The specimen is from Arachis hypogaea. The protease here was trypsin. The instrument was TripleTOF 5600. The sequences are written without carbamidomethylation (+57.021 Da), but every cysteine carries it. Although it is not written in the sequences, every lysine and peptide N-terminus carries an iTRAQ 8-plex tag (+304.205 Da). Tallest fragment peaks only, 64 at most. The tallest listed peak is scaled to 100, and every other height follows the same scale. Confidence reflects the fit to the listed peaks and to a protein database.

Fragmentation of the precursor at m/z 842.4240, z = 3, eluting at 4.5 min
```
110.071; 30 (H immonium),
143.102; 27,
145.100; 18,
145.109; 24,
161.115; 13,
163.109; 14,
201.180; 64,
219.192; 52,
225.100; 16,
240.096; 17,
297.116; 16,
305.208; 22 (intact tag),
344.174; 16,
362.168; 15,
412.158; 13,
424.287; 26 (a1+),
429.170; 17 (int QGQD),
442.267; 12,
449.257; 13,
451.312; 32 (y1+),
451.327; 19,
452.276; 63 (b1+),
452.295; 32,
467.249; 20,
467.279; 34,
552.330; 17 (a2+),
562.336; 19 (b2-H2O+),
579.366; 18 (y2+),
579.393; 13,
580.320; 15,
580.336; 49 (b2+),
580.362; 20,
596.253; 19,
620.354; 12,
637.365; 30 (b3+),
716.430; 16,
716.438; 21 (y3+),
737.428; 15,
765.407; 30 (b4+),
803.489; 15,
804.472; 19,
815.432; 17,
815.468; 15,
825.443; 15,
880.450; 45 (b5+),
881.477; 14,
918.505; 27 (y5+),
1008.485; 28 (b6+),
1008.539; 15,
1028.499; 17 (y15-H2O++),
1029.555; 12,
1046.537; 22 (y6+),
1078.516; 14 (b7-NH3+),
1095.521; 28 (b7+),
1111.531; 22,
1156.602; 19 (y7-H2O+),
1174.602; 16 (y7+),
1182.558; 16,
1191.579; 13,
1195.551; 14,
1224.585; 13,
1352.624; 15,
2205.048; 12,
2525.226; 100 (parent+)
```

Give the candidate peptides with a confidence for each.
FQGQDQSQQQQDSHQK (confident, 99%)